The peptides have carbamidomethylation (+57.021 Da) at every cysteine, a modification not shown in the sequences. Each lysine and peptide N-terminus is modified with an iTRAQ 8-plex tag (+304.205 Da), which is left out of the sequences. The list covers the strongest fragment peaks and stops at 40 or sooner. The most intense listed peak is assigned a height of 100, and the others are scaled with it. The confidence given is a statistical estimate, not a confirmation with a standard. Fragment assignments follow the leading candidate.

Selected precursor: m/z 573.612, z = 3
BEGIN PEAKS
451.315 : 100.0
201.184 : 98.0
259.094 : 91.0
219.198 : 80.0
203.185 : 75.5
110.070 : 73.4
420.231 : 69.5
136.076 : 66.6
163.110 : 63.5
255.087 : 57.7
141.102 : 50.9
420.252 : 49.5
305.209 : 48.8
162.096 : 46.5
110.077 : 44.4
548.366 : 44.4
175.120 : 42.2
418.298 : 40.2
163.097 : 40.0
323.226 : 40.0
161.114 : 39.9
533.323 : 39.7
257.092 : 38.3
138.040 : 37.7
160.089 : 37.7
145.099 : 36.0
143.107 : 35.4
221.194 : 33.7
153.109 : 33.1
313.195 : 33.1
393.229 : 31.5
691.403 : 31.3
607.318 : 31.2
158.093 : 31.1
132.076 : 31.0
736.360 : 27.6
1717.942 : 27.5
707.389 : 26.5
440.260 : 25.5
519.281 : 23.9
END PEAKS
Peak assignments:
175.12,y1
393.23,y3
607.32,y5
736.36,y6
420.23,b1
533.32,b2
707.39,b4
158.09,y1-NH3
Match: DLSSEM(+15.99)EVDAFR 0.90
PTMs: oxidation on M6
Formula: C65[13C]7H115N18[15N]O27S
Monoisotopic mass: 1717.8136 Da
Explained intensity: 16%
Cleavages seen: 7 of 11
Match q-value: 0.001
Organism: Arachis hypogaea

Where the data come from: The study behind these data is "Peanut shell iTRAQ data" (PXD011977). The sample was sourced from Arachis hypogaea. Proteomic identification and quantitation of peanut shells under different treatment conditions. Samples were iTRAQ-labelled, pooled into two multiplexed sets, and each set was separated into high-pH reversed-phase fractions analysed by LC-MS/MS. Sample details: run type: fraction series; material: shell; extract: high-pH reversed-phase peptide fraction; itraq channels: mixed treatment conditions. Cleaved with trypsin. Note that the instrument was TripleTOF 5600.